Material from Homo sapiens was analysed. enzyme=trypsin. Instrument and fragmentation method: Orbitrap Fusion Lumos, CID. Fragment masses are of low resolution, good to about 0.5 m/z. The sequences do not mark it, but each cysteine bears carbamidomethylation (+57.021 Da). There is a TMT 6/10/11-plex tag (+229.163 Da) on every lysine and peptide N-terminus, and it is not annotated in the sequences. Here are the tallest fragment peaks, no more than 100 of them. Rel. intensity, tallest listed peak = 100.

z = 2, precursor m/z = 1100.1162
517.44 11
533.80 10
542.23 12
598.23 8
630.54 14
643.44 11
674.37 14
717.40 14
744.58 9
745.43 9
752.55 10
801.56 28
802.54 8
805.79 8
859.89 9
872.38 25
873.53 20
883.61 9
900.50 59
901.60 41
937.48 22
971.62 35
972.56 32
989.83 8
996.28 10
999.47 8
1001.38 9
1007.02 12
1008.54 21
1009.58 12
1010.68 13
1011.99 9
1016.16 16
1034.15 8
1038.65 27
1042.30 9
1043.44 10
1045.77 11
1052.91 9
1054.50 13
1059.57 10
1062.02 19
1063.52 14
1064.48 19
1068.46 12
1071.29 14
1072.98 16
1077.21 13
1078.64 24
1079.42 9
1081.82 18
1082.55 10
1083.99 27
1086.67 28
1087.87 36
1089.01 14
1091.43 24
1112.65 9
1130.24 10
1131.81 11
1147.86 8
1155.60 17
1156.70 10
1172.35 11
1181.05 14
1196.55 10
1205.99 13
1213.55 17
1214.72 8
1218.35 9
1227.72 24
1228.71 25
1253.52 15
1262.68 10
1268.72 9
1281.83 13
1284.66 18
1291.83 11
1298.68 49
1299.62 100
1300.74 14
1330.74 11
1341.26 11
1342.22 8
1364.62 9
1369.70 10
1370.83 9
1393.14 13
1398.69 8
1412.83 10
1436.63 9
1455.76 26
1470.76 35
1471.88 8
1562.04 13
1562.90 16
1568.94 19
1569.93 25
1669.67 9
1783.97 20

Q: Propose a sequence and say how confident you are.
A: WTPVGMADLVAPEQVK, high, 90%

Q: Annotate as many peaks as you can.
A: 517.44 is b2, 752.55 is b5-H2O, 900.50 is y6, 999.47 is y7, 1091.43 is p-H2O(2+), 1112.65 is y8, 1227.72 is y9, 1298.68 is y10, 1299.62 is b10, 1300.74 is b10 isotope, 1783.97 is y15